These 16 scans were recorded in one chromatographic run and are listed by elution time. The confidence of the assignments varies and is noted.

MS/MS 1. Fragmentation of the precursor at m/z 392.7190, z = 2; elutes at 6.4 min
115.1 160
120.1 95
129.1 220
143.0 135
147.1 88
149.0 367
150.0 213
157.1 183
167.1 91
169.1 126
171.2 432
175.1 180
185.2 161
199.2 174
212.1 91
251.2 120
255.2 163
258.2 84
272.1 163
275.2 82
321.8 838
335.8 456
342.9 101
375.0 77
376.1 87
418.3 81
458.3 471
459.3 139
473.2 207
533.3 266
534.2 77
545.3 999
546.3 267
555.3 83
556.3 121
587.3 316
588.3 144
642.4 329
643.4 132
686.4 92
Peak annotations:
115.1,a2
143.0,b2
157.1,y1-H2O
175.1,y1
212.1,a3
255.2,y2-NH3
272.1,y2
321.8,y6²⁺
458.3,y4
459.3,y4+i
545.3,y5
546.3,y5+i
642.4,y6
643.4,y6+i
Leading candidate: AAPSSVPR, probability 0.99
From protein: Receptor-type tyrosine-protein phosphatase N2 (PTPRN2, Q92932)

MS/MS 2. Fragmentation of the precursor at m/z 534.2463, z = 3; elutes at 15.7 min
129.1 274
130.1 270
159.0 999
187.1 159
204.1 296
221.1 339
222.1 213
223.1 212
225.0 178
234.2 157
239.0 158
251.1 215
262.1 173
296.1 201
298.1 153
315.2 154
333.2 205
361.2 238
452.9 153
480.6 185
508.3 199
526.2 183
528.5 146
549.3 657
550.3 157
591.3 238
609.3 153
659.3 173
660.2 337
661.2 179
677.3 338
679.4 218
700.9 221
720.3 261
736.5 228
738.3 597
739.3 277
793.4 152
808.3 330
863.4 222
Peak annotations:
129.1,y1-H2O
159.0,W immonium
187.1,y2-NH3
204.1,y2
251.1,b2
315.2,y3-H2O
333.2,y3
508.3,b4
528.5,precursor-H2O³⁺
549.3,y5
550.3,y5+i
591.3,b5-H2O
609.3,b5
659.3,y6-H2O
677.3,y6
720.3,b6-H2O
738.3,b6
739.3,b6+i
863.4,y7
Leading candidate: HIQETEWQSQ(+0.98)EGK, probability 0.95
From protein: SPARC-like protein 1 (SPARCL1, Q14515)

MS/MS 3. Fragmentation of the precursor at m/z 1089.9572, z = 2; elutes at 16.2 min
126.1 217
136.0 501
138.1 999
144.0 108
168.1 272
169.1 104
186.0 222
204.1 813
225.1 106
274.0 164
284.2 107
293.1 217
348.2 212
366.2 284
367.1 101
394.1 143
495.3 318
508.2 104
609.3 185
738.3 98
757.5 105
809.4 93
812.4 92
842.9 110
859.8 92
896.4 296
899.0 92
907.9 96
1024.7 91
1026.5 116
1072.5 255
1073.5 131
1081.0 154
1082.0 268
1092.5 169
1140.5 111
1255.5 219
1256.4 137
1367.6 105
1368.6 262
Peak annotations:
136.0,Y immonium
186.0,b2-NH3
284.2,y2
348.2,b3-H2O
366.2,b3
367.1,b3+i
495.3,b4
508.2,y4
609.3,y5
738.3,y6
809.4,y7
842.9,y15²⁺
896.4,y8 or a8
907.9,y16²⁺
1081.0,precursor-H2O²⁺
1140.5,y10
1255.5,y11
1256.4,y11+i
1368.6,y12
Leading candidate: DSYETSQLDDQ(+0.98)SAETHSHK, probability 0.85; alternatively DSYETSQ(+0.98)LDDQSAETHSHK, probability 0.10
From protein: Osteopontin (SPP1, P10451)

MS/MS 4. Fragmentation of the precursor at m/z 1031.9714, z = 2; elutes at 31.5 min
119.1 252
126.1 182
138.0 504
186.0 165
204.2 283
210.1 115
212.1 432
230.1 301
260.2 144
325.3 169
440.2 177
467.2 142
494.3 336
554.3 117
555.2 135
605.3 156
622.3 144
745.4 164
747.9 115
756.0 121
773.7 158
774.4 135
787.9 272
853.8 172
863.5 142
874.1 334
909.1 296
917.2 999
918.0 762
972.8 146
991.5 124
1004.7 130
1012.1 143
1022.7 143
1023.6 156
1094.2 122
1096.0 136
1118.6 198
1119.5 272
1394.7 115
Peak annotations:
212.1,b2-H2O
230.1,b2
260.2,y2
494.3,y4
554.3,b5
605.3,y5-NH3
622.3,y5
917.2,y15²⁺
1022.7,precursor-H2O²⁺
1118.6,y9
Leading candidate: TQPNLDN(+0.98)C(+57.02)PFHDQPHLK selected as M+1, probability 0.60; alternatively TQPNLDN(+0.98)C(+57.02)PFHDQ(+0.98)PHLK, probability 0.15; alternatively TQPN(+0.98)LDN(+0.98)C(+57.02)PFHDQPHLK, probability 0.05
From protein: Cystatin-C (CST3, P01034)

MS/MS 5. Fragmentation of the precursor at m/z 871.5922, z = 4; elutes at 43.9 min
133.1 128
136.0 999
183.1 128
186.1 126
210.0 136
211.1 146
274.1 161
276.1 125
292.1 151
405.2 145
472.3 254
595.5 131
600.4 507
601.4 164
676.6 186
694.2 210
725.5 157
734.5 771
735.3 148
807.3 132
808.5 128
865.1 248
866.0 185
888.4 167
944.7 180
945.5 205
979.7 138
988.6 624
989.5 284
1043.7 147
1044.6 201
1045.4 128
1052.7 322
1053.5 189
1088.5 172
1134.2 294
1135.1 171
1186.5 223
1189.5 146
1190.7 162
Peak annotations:
133.1,a1
136.0,Y immonium
276.1,y2
595.5,y10²⁺
600.4,y5
601.4,y5+i
694.2,b5
734.5,y12²⁺
807.3,b6
865.1,y14²⁺
888.4,y7
944.7,y15²⁺
988.6,y16²⁺
1052.7,y17²⁺
1088.5,y9
1134.2,y18²⁺
1189.5,y10
Leading candidate: C(+57.02)Q(+0.98)C(+57.02)DELC(+57.02)SYYQSC(+57.02)C(+57.02)TDYTAEC(+57.02)KPQVTR, probability 0.70; alternatively C(+57.02)QC(+57.02)DELC(+57.02)SYYQSC(+57.02)C(+57.02)TDYTAEC(+57.02)KPQVTR selected as M+1, probability 0.25
From protein: Vitronectin (VTN, P04004)

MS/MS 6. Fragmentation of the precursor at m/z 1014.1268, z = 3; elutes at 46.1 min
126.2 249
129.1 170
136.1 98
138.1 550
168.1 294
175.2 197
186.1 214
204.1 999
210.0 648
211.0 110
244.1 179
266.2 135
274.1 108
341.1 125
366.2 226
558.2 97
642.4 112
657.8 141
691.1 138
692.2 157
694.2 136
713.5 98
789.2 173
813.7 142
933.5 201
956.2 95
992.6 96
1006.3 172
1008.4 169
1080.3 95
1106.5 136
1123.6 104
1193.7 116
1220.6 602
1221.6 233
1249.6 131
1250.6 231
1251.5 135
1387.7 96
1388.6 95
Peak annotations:
175.2,y1
266.2,b2
657.8,b12²⁺
691.1,y6
694.2,y13²⁺
956.2,b27³⁺ or y18²⁺
1123.6,y21²⁺
1249.6,y12
1387.7,y26²⁺
Leading candidate: HQEAQEAC(+57.02)SSQ(+0.98)GLILHGSGMLLPC(+57.02)GSDR selected as M+1, probability 0.30; alternatively HQEAQ(+0.98)EAC(+57.02)SSQGLILHGSGMLLPC(+57.02)GSDR selected as M+1, probability 0.05

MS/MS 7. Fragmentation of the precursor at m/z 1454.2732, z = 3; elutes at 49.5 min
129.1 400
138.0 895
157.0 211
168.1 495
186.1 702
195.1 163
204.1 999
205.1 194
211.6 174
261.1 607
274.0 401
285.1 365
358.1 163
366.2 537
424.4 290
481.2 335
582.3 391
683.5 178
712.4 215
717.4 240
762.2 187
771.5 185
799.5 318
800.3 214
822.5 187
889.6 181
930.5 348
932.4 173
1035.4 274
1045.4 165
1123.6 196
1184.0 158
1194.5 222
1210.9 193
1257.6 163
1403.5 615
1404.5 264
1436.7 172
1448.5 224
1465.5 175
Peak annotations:
129.1,a2 or y1-H2O
157.0,b2
186.1,y2-H2O
204.1,y2
261.1,y3
285.1,b3
366.2,b7²⁺
424.4,y4
481.2,y5
582.3,y6
683.5,y7
799.5,y15²⁺
930.5,y9
1045.4,y10
1123.6,y20²⁺
1403.5,y13
1404.5,y13+i
Leading candidate: GVQMDAEGPC(+57.02)GERPC(+57.02)ENGGIC(+57.02)FLLDGHPTC(+57.02)DC(+57.02)STTGYGGK selected as M+1, probability 0.85; alternatively GVQMDAEGPC(+57.02)GERPC(+57.02)EN(+0.98)GGIC(+57.02)FLLDGHPTC(+57.02)DC(+57.02)STTGYGGK, probability 0.05
From protein: Neurexin-3 (NRXN3, Q9Y4C0)

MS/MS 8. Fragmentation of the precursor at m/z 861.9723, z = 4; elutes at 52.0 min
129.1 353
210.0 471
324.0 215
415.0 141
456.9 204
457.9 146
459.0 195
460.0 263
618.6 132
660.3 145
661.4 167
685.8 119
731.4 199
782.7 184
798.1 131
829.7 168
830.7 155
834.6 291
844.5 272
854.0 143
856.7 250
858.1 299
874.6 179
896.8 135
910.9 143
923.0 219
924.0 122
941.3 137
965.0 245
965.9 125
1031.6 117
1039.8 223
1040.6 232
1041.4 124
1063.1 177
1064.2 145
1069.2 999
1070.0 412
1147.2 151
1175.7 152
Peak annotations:
129.1,y1-H2O or b2²⁺
660.3,y6
661.4,y18³⁺
782.7,b21³⁺
874.6,y16²⁺ or y8
910.9,y25³⁺
923.0,y17²⁺
1147.2,y21²⁺
Leading candidate: KKTDELPQLVTLPHPNLHGPEILDVPSTVQ(+0.98)K, probability 0.75

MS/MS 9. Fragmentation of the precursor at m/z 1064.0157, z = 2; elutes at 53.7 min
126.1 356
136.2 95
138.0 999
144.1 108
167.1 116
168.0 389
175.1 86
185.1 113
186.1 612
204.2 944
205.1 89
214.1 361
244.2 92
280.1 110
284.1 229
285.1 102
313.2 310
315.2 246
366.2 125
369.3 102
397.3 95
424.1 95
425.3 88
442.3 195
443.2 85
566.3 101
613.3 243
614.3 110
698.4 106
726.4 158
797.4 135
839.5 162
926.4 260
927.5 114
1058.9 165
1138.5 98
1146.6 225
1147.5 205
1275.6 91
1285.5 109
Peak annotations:
136.2,Y immonium
175.1,y1
186.1,a2
214.1,b2
313.2,b3
442.3,y4
613.3,y6
614.3,y6+i
726.4,y7
839.5,y8
926.4,y9
927.5,y9+i
1146.6,y11
1147.5,y11+i
1275.6,y12
Leading candidate: NVVYTC(+57.02)N(+0.98)EGYSLIGNPVAR, probability 0.65; alternatively NVVYTC(+57.02)NEGYSLIGNPVAR selected as M+1, probability 0.15
From protein: Complement component C7 (C7, P10643)

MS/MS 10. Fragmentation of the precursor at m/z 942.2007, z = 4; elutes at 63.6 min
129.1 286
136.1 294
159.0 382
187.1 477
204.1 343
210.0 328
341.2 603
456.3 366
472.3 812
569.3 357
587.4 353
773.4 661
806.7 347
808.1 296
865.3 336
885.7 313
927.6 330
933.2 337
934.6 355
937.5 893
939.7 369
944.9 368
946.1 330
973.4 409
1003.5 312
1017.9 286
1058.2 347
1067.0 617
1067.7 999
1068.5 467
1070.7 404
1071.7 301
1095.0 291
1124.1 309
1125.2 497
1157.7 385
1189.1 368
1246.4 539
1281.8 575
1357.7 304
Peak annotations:
129.1,y1-H2O
159.0,a2
187.1,b2
204.1,y2
341.2,y3
456.3,y4
569.3,y5
587.4,b7
808.1,y14-H2O²⁺
939.7,b19²⁺
944.9,y17²⁺
973.4,b11-H2O
1067.0,y19²⁺
1067.7,b22²⁺
1189.1,y21²⁺
1246.4,y22²⁺
1281.8,y23²⁺
Leading candidate: VSNGAGTMSVSLVADEN(+0.98)PFAQGALKSEDC(+57.02)FILDHGK, probability 0.30; alternatively VSN(+0.98)GAGTMSVSLVADENPFAQGALKSEDC(+57.02)FILDHGK, probability 0.25; alternatively VSNGAGTMSVSLVADENPFAQGALKSEDC(+57.02)FILDHGK selected as M+1, probability 0.25

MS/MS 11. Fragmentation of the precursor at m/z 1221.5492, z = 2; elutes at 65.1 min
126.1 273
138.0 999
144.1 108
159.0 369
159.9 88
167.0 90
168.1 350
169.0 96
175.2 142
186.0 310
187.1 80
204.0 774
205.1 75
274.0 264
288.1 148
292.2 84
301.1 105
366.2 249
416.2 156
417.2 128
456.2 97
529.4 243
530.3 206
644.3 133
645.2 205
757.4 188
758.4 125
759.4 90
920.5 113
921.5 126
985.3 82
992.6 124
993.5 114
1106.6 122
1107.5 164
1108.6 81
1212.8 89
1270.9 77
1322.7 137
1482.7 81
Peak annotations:
159.0,W immonium
175.2,y1
288.1,y2
417.2,y3
530.3,y4
645.2,y5 or a6
757.4,b7-NH3
758.4,y6
921.5,y7
992.6,y8
1106.6,y9
1212.8,precursor-H2O²⁺
1322.7,y11
1482.7,y12
Leading candidate: SLWNGDTGEC(+57.02)TDNAYIDIQ(+0.98)LR, probability 0.95
From protein: Kininogen-1 (KNG1, P01042)

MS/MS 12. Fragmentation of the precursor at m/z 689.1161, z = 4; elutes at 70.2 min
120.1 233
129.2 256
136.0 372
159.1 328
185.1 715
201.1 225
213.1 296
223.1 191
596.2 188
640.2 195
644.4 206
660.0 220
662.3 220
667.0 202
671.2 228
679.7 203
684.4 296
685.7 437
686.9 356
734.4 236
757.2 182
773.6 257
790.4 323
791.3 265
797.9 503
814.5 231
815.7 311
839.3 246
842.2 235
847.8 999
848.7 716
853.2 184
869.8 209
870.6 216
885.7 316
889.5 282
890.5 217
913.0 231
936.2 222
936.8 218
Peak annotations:
159.1,W immonium
185.1,a2
213.1,b2
644.4,y6-H2O
660.0,b12-H2O²⁺
662.3,y6
757.2,y19³⁺
839.3,b15²⁺
847.8,y22³⁺
885.7,y23³⁺ or y15-H2O²⁺
Leading candidate: VLTGNPRLDLQEINNWVQ(+0.98)AQMKGK, probability 0.25; alternatively VLTGNPRLDLQ(+0.98)EINNWVQAQMKGK, probability 0.15; alternatively VLTGNPRLDLQEINN(+0.98)WVQAQMKGK, probability 0.10; alternatively VLTGN(+0.98)PRLDLQEINNWVQAQMKGK, probability 0.10

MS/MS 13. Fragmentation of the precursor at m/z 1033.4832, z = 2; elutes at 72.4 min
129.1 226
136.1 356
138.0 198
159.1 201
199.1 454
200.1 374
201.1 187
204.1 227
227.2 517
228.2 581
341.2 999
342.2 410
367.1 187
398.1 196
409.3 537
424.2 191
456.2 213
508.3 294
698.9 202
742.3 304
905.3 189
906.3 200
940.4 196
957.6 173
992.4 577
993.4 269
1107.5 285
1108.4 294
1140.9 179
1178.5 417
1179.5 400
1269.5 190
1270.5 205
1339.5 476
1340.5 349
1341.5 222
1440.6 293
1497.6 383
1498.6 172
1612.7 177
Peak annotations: none made
Leading candidate: none found

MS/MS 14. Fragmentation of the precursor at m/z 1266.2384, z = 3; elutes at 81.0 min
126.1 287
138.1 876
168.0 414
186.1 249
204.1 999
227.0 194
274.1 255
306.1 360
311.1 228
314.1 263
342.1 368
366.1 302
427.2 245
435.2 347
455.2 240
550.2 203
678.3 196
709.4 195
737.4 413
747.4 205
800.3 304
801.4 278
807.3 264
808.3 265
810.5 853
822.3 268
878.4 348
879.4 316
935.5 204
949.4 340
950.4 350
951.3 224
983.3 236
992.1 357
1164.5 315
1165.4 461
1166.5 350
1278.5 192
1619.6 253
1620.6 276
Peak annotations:
306.1,y2
311.1,b2
435.2,y3
550.2,y4
678.3,y5
709.4,a6
737.4,b6
807.3,y6
810.5,y14²⁺
878.4,y7
949.4,y8
1165.4,y10
1166.5,y10+i
1278.5,y11
1619.6,y14
1620.6,y14+i
Leading candidate: YFLAELLSEPNQTENDALEPEDLSQ(+0.98)AAEQDEMR, probability 0.70; alternatively YFLAELLSEPNQTENDALEPEDLSQAAEQ(+0.98)DEMR, probability 0.05

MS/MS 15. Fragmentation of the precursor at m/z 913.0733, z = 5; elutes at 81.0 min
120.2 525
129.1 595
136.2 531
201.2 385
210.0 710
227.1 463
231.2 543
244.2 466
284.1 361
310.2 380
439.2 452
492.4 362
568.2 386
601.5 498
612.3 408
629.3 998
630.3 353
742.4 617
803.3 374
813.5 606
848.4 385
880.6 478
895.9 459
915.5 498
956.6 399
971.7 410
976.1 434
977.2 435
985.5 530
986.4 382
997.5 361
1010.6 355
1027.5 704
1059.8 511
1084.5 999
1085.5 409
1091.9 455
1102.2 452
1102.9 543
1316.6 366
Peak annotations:
120.2,F immonium
136.2,Y immonium
227.1,b2
492.4,y4
601.5,y11²⁺
629.3,y5
630.3,y5+i
742.4,y6
813.5,y7
956.6,y25³⁺
985.5,y9
986.4,y9+i
997.5,b9-NH3
1316.6,y12
Leading candidate: EPTESTQQLNKPEVLEVTLNRPFLFAVYDQ(+0.98)SATALHFLGR selected as M+1, probability 0.60; alternatively EPTESTQ(+0.98)QLNKPEVLEVTLNRPFLFAVYDQSATALHFLGR selected as M+1, probability 0.05

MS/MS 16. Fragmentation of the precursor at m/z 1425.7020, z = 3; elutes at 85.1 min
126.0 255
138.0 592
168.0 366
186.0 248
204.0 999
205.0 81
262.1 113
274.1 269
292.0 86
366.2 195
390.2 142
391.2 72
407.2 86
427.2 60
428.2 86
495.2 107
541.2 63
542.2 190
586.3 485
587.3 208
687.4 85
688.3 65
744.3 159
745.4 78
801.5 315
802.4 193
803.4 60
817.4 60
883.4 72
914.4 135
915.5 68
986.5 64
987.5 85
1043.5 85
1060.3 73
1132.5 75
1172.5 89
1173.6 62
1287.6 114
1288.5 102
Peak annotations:
168.0,b2-H2O
186.0,b2
262.1,y2
390.2,y3
428.2,b4
541.2,b5
586.3,y5
587.3,y5+i
687.4,y6
744.3,y7
745.4,y7+i
801.5,y8
802.4,y8+i
914.4,y9
915.5,y9+i
986.5,b8-H2O
1043.5,y10
1132.5,b9
1172.5,y11
1173.6,y11+i
1287.6,y12
1288.5,y12+i
Leading candidate: QGQ(+0.98)IIYNWQGAQSTQDEVAASAILTAQLDEELGGTPVQSR selected as M+1, probability 0.80; alternatively QGQIIYNWQGAQSTQDEVAASAILTAQ(+0.98)LDEELGGTPVQSR selected as M+1, probability 0.05
From protein: Gelsolin (GSN, P06396)

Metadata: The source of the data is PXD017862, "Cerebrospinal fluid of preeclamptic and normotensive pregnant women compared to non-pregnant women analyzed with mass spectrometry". Species sampled: Homo sapiens. The study asks whether pregnancy-related proteins in cerebrospinal fluid are associated with preeclampsia. CSF collected at spinal anesthesia from preeclamptic women, normotensive pregnant women and non-pregnant women was compared by label-free proteomics. Sample details: material: cerebrospinal fluid. Proteolytic enzyme: trypsin. Instrument used: Orbitrap Fusion Lumos. Fragmentation used: HCD. Fragment tolerance: 0.5 m/z.